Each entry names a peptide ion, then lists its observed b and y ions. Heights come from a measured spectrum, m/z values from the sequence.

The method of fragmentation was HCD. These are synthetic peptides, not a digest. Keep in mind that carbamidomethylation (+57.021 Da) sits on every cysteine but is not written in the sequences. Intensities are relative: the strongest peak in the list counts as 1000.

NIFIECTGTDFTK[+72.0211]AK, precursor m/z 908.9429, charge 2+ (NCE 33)
147.1128 = 107 (y(1))
218.1499 = 98 (y(2))
228.1343 = 1000 (b(2))
375.2027 = 865 (b(3))
418.2660 = 257 (y(3))
488.2867 = 70 (b(4))
519.3137 = 223 (y(4))
617.3293 = 29 (b(5))
666.3821 = 284 (y(5))
781.4091 = 120 (y(6))
835.8901 = 28 (b(14)²⁺)
882.4567 = 64 (y(7))
939.4782 = 375 (y(8))
1040.5259 = 306 (y(9))

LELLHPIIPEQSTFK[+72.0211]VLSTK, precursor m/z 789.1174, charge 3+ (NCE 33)
147.1128 = 139 (y(1))
243.1339 = 254 (b(2))
248.1605 = 164 (y(2))
335.1925 = 509 (y(3))
356.2180 = 126 (b(3))
408.7525 = 36 (b(7)²⁺)
447.7684 = 51 (y(7)²⁺)
448.2766 = 361 (y(4))
465.2946 = 31 (b(8)²⁺)
469.3021 = 48 (b(4))
498.2922 = 20 (y(8)²⁺)
513.8209 = 17 (b(9)²⁺)
547.3450 = 362 (y(5))
605.8375 = 19 (y(10)²⁺)
606.3610 = 634 (b(5))
703.4138 = 138 (b(6))
718.8852 = 120 (y(12)²⁺)
747.4611 = 345 (y(6))
816.4978 = 492 (b(7))
894.5295 = 357 (y(7))
929.5818 = 1000 (b(8))
995.5771 = 241 (y(8))
1082.6093 = 479 (y(9))
1155.6772 = 255 (b(10))
1210.6677 = 168 (y(10))
1283.7358 = 69 (b(11))
1339.7103 = 83 (y(11))
1436.7632 = 110 (y(12))
1618.8839 = 24 (b(14))

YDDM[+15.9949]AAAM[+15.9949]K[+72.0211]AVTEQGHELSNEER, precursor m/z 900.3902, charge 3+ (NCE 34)
175.1190 = 421 (y(1))
279.0975 = 212 (b(2))
304.1616 = 443 (y(2))
394.1245 = 832 (b(3))
433.2041 = 89 (y(3))
507.2360 = 138 (y(8)²⁺)
535.7467 = 86 (y(9)²⁺)
541.1599 = 216 (b(4))
547.2471 = 214 (y(4))
599.7760 = 54 (y(10)²⁺)
612.1970 = 92 (b(5))
634.2791 = 571 (y(5))
683.2341 = 110 (b(6))
714.8211 = 341 (y(12)²⁺)
747.3632 = 559 (y(6))
754.2712 = 53 (b(7))
764.3553 = 230 (y(13)²⁺)
799.8739 = 343 (y(14)²⁺)
815.3422 = 433 (b(14)²⁺)
876.4058 = 568 (y(7))
899.9319 = 263 (y(15)²⁺)
973.4496 = 184 (y(16)²⁺)
1008.9682 = 309 (y(17)²⁺)
1013.4647 = 375 (y(8))
1044.4867 = 217 (y(18)²⁺)
1070.4861 = 780 (y(9))
1080.0052 = 157 (y(19)²⁺)
1198.5447 = 509 (y(10))
1327.5873 = 403 (y(11))
1428.6350 = 1000 (y(12))
1527.7034 = 465 (y(13))
1598.7405 = 380 (y(14))

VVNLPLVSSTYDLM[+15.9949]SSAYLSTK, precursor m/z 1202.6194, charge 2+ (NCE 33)
147.1128 = 86 (y(1))
199.1441 = 506 (b(2))
248.1605 = 74 (y(2))
313.1870 = 1000 (b(3))
335.1925 = 176 (y(3))
426.2711 = 75 (b(4))
448.2766 = 74 (y(4))
523.3239 = 65 (b(5))
611.3399 = 108 (y(5))
636.4079 = 62 (b(6))
682.3770 = 86 (y(6))
856.4411 = 109 (y(8))

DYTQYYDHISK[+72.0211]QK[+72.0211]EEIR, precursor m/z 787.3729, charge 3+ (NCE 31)
175.1190 = 759 (y(1))
209.1264 = 17 (y(3)²⁺)
279.0975 = 452 (b(2))
288.2030 = 1000 (y(2))
380.1452 = 81 (b(3))
417.2456 = 202 (y(3))
508.2038 = 26 (b(4))
546.2882 = 241 (y(4))
581.3091 = 40 (y(8)²⁺)
600.2538 = 38 (b(9)²⁺)
671.2672 = 26 (b(5))
706.3806 = 215 (y(10)²⁺)
763.8941 = 136 (y(11)²⁺)
845.4258 = 189 (y(12)²⁺)
874.4629 = 91 (y(6))
926.9574 = 594 (y(13)²⁺)
990.9867 = 56 (y(14)²⁺)
1041.5105 = 194 (y(15)²⁺)
1074.5790 = 7 (y(7))
1161.6110 = 449 (y(8))
1274.6951 = 80 (y(9))
1526.7809 = 8 (y(11))
1614.7070 = 65 (b(12))
1689.8442 = 7 (y(12))

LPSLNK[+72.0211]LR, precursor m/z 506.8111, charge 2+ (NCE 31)
175.1190 = 66 (y(1))
211.1441 = 76 (b(2))
288.2030 = 52 (y(2))
298.1761 = 62 (b(3))
301.6847 = 3 (y(4)²⁺)
358.2267 = 3 (y(5)²⁺)
363.2133 = 1 (b(6)²⁺)
401.7427 = 10 (y(6)²⁺)
411.2602 = 5 (b(4))
450.2691 = 1000 (y(7)²⁺)
488.3191 = 48 (y(3))
602.3621 = 193 (y(4))
715.4461 = 162 (y(5))
725.4192 = 15 (b(6))
802.4781 = 561 (y(6))
838.5033 = 3 (b(7))
899.5309 = 206 (y(7))

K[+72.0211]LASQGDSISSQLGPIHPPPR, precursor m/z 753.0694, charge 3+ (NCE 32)
175.1190 = 130 (y(1))
233.6423 = 21 (y(4)²⁺)
302.1717 = 78 (y(5)²⁺)
314.2074 = 368 (b(2))
369.2245 = 171 (y(3))
385.2445 = 363 (b(3))
407.2401 = 15 (y(7)²⁺)
430.2114 = 12 (b(8)²⁺)
435.7509 = 70 (y(8)²⁺)
466.2773 = 1000 (y(4))
492.2929 = 57 (y(9)²⁺)
599.8382 = 38 (y(11)²⁺)
600.3351 = 46 (b(5))
603.3362 = 68 (y(5))
643.3542 = 74 (y(12)²⁺)
699.8962 = 14 (y(13)²⁺)
771.3939 = 6 (b(15)²⁺)
800.9257 = 43 (y(15)²⁺)
813.4730 = 114 (y(7))
829.4365 = 161 (y(16)²⁺)
859.4156 = 38 (b(8))
870.4944 = 204 (y(8))
893.4658 = 86 (y(17)²⁺)
896.4654 = 13 (b(17)²⁺)
936.9818 = 197 (y(18)²⁺)
944.9918 = 3 (b(18)²⁺)
972.4996 = 297 (b(9))
972.5003 = 297 (y(19)²⁺)
983.5785 = 141 (y(9))
1029.0424 = 104 (y(20)²⁺)
1111.6371 = 11 (y(10))
1198.6691 = 90 (y(11))
1274.6223 = 12 (b(12))
1285.7012 = 149 (y(12))
1387.7063 = 11 (b(13))
1398.7852 = 20 (y(13))
1657.8656 = 17 (y(16))

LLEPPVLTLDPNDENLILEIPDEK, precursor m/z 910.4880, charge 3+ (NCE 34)
147.1128 = 79 (y(1))
227.1754 = 223 (b(2))
276.1554 = 235 (y(2))
356.2180 = 145 (b(3))
391.1823 = 86 (y(3))
488.2351 = 1000 (y(4))
601.3192 = 140 (y(5))
649.3920 = 130 (b(6))
730.3618 = 149 (y(6))
762.4760 = 121 (b(7))
843.4458 = 279 (y(7))
863.5237 = 59 (b(8))
956.5299 = 186 (y(8))
976.6077 = 57 (b(9))
1091.6346 = 94 (b(10))

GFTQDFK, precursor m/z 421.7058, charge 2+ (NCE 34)
147.1128 = 495 (y(1))
205.0972 = 187 (b(2))
294.1812 = 1000 (y(2))
306.1448 = 21 (b(3))
409.2082 = 335 (y(3))
537.2667 = 136 (y(4))
638.3144 = 548 (y(5))

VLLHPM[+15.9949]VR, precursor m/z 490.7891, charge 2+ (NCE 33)
175.1190 = 392 (y(1))
213.1598 = 406 (b(2))
274.1874 = 35 (y(2))
326.2438 = 34 (b(3))
328.1709 = 397 (y(5)²⁺)
384.7129 = 93 (y(6)²⁺)
441.2549 = 70 (y(7)²⁺)
463.3027 = 63 (b(4))
518.2755 = 1000 (y(4))
655.3344 = 305 (y(5))
768.4185 = 214 (y(6))

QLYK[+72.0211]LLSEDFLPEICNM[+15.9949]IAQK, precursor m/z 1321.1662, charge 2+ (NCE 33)
147.1128 = 41 (y(1))
242.1499 = 50 (b(2))
405.2133 = 106 (b(3))
605.3293 = 219 (b(4))
606.3279 = 49 (y(5))
718.4134 = 1000 (b(5))
831.4974 = 244 (b(6))
918.5295 = 81 (b(7))

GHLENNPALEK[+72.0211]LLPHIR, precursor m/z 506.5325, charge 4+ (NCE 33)
175.1190 = 106 (y(1))
195.0876 = 201 (b(2))
213.1346 = 20 (y(3)²⁺)
261.6610 = 124 (y(4)²⁺)
288.2030 = 56 (y(2))
308.1717 = 131 (b(3))
318.2030 = 11 (y(5)²⁺)
333.1537 = 61 (b(6)²⁺)
381.6801 = 30 (b(7)²⁺)
425.2619 = 51 (y(3))
437.2143 = 97 (b(4))
453.6100 = 36 (y(11)³⁺)
474.8031 = 59 (y(7)²⁺)
522.3147 = 1000 (y(4))
539.3244 = 44 (y(8)²⁺)
551.2573 = 118 (b(5))
595.8664 = 68 (y(9)²⁺)
631.3850 = 16 (y(10)²⁺)
635.3987 = 291 (y(5))
638.3200 = 8 (b(11)²⁺)
665.3002 = 442 (b(6))
679.9114 = 28 (y(11)²⁺)
748.4828 = 254 (y(6))
833.3900 = 20 (b(8))
948.5989 = 138 (y(7))
1075.5167 = 16 (b(10))
1077.6415 = 54 (y(8))
1190.7256 = 18 (y(9))
1261.7627 = 11 (y(10))